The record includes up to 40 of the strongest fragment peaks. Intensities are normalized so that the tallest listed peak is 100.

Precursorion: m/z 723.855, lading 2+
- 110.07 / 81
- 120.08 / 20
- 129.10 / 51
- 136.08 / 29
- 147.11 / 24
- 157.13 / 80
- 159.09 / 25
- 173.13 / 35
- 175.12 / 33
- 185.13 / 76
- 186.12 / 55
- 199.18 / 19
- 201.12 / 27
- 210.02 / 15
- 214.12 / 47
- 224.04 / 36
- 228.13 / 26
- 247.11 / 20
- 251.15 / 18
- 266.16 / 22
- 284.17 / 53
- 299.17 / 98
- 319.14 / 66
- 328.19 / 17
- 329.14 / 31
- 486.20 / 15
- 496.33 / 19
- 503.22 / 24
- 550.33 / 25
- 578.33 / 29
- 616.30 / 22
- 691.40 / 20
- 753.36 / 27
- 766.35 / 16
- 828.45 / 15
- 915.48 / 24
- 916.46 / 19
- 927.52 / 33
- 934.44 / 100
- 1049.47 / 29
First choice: ALNVDPAGNYIHY
Estimated probability: 99%
Modified residues: none; Calculated mass: 1445.6939 Da; Backbone bonds with an ion: 6 of 12; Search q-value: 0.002; Observed mass: 1445.695 Da; Peptide ends: one end was not made by the enzyme; Residues whose order the peaks leave open: A1-L2, P6-A7, G8-I11, H12-Y13
Identified fragments:
319.14: y2
766.35: y6
934.44: y8
1049.47: y9
185.13: b2
299.17: b3
157.13: a2
186.12: internal NV-CO
214.12: internal NV
228.13: internal LN
251.15: internal IH
329.14: internal NVD
503.22: internal PAGNY
616.30: internal PAGNYI
110.07: imm H
136.08: imm Y

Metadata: The protease here was trypsin. The measurements were made on Q Exactive HF.